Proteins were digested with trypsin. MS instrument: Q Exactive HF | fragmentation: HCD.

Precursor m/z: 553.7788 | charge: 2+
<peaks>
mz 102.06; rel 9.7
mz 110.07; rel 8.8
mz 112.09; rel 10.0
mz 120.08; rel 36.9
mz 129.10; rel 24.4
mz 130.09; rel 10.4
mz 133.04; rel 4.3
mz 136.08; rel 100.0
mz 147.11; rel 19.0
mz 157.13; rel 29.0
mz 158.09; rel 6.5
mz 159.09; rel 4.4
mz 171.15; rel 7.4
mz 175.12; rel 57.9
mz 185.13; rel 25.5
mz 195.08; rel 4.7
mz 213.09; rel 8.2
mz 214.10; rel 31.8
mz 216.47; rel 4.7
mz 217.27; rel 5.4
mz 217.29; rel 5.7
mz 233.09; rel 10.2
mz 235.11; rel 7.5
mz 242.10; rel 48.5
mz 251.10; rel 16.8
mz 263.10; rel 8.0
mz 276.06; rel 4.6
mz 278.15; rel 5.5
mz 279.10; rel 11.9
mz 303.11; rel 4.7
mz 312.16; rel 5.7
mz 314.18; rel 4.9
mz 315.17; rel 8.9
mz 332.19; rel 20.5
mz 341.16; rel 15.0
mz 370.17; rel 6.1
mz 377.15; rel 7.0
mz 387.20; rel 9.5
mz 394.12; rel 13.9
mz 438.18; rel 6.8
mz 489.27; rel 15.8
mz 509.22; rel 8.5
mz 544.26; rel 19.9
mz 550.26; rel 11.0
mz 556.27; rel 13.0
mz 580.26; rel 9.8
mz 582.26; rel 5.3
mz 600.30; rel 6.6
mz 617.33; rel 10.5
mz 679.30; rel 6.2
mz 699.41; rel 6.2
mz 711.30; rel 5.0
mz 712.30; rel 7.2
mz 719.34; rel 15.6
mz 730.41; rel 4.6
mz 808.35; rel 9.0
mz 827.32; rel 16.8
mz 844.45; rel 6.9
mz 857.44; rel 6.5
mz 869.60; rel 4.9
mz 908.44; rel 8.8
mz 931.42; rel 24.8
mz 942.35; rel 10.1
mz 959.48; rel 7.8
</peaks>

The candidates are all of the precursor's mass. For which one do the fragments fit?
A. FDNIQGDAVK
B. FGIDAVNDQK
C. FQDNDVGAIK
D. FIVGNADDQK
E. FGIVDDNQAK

Final answer: A, FDNIQGDAVK.

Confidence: 99%
Peak labels: 120.08 (immonium F) | 129.10 (y1-H2O) | 130.09 (y1-NH3) | 147.11 (y1) | 235.11 (a2) | 263.10 (b2) | 377.15 (b3) | 489.27 (y5) | 600.30 (y6-NH3) | 617.33 (y6) | 730.41 (y7) | 844.45 (y8) | 959.48 (y9)
Probable co-eluting peptide: YDDMAAC[Carbamidomethyl]MK [z=2] - 278.15 (y2) | 279.10 (b2) | 394.12 (b3) | 438.18 (y3) | 580.26 (y5) | 711.30 (y6)